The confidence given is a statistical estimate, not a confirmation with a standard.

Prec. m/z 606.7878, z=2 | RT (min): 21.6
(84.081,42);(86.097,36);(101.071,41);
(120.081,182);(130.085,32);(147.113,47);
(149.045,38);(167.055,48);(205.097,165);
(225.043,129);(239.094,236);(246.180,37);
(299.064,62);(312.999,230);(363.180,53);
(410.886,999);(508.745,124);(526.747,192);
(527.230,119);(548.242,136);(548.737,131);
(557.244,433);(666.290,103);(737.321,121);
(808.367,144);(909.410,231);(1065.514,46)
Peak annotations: {"84.081": "immonium K-NH3", "120.081": "immonium F", "130.085": "y1-NH3+", "147.113": "y1+", "205.097": "b2+", "666.290": "y6+", "737.321": "y7+", "808.367": "y8+", "909.410": "y9+", "1065.514": "y11+"}
Top candidate: FGVTAASSETDK
Conf.: 90%
PTMs: none | Monoisotopic mass: 1211.5670 Da | Error: -4.9 ppm | Share of listed intensity explained: 27% | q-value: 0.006 | Precursor neutral mass: 1211.561 Da | Order not shown by the fragments: S7-D11

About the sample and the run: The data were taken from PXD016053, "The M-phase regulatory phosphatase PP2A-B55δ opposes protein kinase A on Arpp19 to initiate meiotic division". Sample from Xenopus laevis. For digestion, trypsin was used. The measurements were made on Q Exactive Plus.